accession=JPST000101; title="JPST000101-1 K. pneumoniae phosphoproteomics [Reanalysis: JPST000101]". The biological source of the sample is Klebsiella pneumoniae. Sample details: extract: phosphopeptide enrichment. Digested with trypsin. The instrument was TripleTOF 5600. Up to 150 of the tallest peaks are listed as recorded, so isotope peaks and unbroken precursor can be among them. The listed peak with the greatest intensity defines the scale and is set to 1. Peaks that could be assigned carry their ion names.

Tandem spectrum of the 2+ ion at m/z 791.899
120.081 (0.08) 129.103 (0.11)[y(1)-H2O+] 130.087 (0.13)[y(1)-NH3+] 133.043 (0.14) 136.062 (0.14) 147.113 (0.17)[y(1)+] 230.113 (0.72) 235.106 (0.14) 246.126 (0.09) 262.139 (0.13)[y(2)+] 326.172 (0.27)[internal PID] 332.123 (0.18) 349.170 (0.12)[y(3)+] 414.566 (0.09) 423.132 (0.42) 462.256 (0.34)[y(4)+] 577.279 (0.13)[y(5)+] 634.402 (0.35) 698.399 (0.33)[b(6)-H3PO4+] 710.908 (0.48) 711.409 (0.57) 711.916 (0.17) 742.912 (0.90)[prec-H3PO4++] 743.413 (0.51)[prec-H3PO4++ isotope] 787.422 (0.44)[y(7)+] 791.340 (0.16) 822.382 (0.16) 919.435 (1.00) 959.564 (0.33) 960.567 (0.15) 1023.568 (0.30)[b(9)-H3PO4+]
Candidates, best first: {"S[+79.9663]RM[+15.9949]ILVPIDISDK": "99%"}
Matched intensity: 42% | Bonds covered: 6 of 12 | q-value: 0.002 | Protein's organism: Klebsiella pneumoniae | Order not shown by the fragments: S1-V6, P7-I8